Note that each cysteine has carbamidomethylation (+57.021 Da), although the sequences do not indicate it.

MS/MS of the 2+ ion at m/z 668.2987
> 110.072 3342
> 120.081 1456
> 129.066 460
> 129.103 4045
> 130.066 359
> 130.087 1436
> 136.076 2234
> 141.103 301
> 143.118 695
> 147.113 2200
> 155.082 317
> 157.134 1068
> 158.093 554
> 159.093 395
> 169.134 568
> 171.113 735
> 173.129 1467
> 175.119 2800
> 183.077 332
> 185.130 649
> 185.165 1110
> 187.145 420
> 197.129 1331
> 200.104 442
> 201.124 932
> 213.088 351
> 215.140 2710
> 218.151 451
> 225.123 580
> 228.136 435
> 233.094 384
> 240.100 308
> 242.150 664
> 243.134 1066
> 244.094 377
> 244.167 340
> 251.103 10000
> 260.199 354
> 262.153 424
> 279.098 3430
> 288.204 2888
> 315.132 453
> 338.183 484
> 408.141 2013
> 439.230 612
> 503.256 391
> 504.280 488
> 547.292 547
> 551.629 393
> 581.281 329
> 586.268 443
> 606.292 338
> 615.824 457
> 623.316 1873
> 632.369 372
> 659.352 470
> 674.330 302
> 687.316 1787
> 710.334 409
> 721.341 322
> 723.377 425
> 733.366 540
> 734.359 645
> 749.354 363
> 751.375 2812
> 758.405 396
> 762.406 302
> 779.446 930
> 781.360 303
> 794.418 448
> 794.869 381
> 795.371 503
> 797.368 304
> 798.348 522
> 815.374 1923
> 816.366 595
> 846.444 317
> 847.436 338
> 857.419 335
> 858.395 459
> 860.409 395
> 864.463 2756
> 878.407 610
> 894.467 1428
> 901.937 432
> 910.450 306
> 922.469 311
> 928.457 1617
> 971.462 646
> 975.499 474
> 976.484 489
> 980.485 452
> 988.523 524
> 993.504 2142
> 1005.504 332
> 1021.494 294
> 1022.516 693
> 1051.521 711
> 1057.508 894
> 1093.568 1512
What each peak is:
175.119,y1+
338.183,y2+
439.230,y3+
586.268,y4+
687.316,y5+
815.374,y6+
928.457,y7+
1057.508,y8+
279.098,b2+
408.141,b3+
158.093,y1-NH3+
623.316,y5-CH4SO+
751.375,y6-CH4SO+
797.368,y6-H2O+
798.348,y6-NH3+
864.463,y7-CH4SO+
910.450,y7-H2O+
993.504,y8-CH4SO+
251.103,a2+
136.076,immonium Y
Interpretation: DYELQTM(+15.99)TYR
Chance of being right: 99%
Modified residues: oxidation on M7
Calculated monoisotopic mass: 1334.5813 Da
Error: +1.2 ppm
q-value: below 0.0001
Protein: Dystonin (DST, Q03001)
Position in protein: 1364-1373
Protein's organism: Homo sapiens
Neutral mass: 1334.583 Da
Order not fixed by the main ion series: D1-Y2

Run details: Sample species: Homo sapiens. Experimental condition: material: integrin adhesion complexes from keratinocytes; time: 72 h culture; extract: DTBP-crosslinked integrin adhesion complex isolation, in-gel trypsin digestion. Proteins were subjected to digestion with trypsin. Data acquired on Q Exactive HF.